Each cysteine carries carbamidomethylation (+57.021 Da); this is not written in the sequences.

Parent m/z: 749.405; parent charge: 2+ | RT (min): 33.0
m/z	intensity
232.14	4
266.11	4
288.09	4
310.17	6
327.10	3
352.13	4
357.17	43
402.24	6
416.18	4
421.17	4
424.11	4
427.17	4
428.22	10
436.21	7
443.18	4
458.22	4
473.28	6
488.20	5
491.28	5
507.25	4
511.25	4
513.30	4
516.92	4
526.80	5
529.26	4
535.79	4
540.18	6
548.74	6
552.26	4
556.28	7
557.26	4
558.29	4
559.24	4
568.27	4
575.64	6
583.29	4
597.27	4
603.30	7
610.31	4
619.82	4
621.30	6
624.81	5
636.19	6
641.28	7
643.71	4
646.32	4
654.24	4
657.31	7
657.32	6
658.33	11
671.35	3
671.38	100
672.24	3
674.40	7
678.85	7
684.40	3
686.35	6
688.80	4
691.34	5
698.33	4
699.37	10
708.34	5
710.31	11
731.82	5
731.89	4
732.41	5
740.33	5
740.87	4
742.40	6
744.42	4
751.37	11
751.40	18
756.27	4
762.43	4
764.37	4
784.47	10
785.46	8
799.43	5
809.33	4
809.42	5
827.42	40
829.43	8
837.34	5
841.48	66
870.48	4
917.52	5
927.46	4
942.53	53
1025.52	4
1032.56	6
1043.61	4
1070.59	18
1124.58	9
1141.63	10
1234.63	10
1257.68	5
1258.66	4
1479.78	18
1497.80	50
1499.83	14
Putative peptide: GALDAQTGLPTAGLGR (0.99)
Calculated mass: 1496.7947 Da
Cleavages seen: 8 of 15
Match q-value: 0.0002
From protein: OAR protein (CCNA_00974, A0A0H3C6X0)
Location: 652-667
Specificity: one end was not made by the enzyme
Fragment ions: 232.14 is y2, 357.17 is b4, 416.18 is internal DAQT, 428.22 is b5, 473.28 is y5, 526.80 is y11-H2O++, 535.79 is y11++, 556.28 is b6, 619.82 is y13-H2O++, 657.32 is b7, 671.38 is y7, 784.47 is y8, 799.43 is a9, 809.42 is b9-H2O, 827.42 is b9, 841.48 is y9, 942.53 is y10, 1025.52 is b11, 1070.59 is y11, 1141.63 is y12, 1497.80 is parent

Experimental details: The sample comes from Caulobacter vibrioides NA1000. Conditions of this sample: strain: NA1000; medium: PYE. Protease used: trypsin. The data come from timsTOF Pro.